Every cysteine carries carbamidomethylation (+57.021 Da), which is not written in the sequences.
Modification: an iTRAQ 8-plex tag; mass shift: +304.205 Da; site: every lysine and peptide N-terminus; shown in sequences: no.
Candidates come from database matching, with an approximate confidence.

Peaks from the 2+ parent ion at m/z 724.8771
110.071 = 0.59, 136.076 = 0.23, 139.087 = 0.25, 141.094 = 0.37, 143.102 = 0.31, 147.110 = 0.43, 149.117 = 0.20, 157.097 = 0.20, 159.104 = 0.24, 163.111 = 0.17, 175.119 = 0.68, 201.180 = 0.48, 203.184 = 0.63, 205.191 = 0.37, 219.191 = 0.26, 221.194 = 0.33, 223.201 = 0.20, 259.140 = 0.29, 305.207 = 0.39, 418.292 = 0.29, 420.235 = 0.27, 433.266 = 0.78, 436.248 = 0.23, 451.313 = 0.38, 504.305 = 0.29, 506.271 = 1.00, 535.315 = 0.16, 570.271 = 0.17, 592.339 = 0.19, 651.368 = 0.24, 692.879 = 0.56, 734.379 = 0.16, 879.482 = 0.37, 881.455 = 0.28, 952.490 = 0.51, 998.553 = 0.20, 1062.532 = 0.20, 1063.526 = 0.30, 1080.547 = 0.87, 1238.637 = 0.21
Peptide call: QAFIDFM(ox)TR (99%)
Modified residues: oxidation on M7; Theoretical neutral mass: 1447.7436 Da; Error: -2.8 ppm; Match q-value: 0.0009; Precursor neutral mass: 1447.740 Da; Residues whose order the peaks leave open: I4-D5, F6-T8
Annotated peaks:
* 506.271 = y4-CH4SO
* 433.266 = b1
* 175.119 = y1
* 692.879 = precursor-CH4SO 2+
* 879.482 = b5
* 259.140 = y2-NH3
* 504.305 = b2
* 651.368 = b3
* 570.271 = y4
* 734.379 = y6-CH4SO

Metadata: The biological source of the sample is Sus scrofa domesticus. Sample conditions: run type: fraction series; strain: Duroc x Landrace x Large White crossbred; material: longissimus dorsi skeletal muscle; multiplexed diets: control (1.31% lysine), lysine deficiency (0.83% lysine), lysine rescue, pooled reference; fraction: 12. The proteins had been digested by trypsin. Mass spectrometer Orbitrap Fusion, fragmentation HCD.